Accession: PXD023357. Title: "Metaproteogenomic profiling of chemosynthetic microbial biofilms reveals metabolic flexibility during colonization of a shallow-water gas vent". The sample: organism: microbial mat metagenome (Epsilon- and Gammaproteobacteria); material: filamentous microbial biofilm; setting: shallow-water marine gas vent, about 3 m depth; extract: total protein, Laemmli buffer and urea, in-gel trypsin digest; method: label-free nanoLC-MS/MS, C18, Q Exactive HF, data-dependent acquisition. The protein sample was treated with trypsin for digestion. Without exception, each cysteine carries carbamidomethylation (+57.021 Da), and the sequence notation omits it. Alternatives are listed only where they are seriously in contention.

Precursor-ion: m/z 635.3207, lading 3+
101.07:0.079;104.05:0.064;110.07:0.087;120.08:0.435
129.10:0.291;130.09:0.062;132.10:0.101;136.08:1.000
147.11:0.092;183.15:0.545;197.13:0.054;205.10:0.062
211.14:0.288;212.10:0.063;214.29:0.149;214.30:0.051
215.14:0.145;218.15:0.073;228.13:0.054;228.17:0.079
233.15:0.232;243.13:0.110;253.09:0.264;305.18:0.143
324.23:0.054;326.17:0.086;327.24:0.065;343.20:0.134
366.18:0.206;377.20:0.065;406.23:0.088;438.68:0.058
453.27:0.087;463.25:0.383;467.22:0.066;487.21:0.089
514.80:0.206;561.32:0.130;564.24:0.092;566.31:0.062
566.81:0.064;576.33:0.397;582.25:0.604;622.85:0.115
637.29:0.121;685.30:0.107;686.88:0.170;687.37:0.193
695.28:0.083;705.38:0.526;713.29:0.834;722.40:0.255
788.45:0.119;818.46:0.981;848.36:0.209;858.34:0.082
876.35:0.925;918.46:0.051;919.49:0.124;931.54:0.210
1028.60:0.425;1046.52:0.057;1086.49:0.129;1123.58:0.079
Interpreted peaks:
m/z 104.05: immonium M
m/z 110.07: immonium H
m/z 129.10: y1-H2O
m/z 130.09: y1-NH3
m/z 136.08: immonium Y
m/z 147.11: y1
m/z 183.15: internal PI-CO
m/z 197.13: internal LT-H2O
m/z 211.14: internal PI
m/z 215.14: internal LT
m/z 218.15: y2
m/z 243.13: internal LE
m/z 253.09: b2
m/z 305.18: y3
m/z 324.23: internal PIL
m/z 366.18: b3
m/z 406.23: y4
m/z 438.68: b7++
m/z 453.27: internal PILE
m/z 463.25: y5
m/z 467.22: b4
m/z 487.21: b8++
m/z 514.80: y10++
m/z 564.24: b5-H2O
m/z 576.33: y6
m/z 582.25: b5
m/z 685.30: a6
m/z 687.37: y7-H2O
m/z 695.28: b6-H2O
m/z 705.38: y7
m/z 713.29: b6
m/z 818.46: y8
m/z 848.36: a7
m/z 858.34: b7-H2O
m/z 876.35: b7
m/z 931.54: y9
m/z 1028.60: y10
m/z 1086.49: b9
Potential peptides:
1) DHLTDMYPILELGTSAK - confident
Mods: none
Chemical formula: C84H134N20O28S
Precursor mass error: +0.3 ppm
Backbone bonds with an ion: 15 of 16
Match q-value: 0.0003
Neutral mass: 1902.940 Da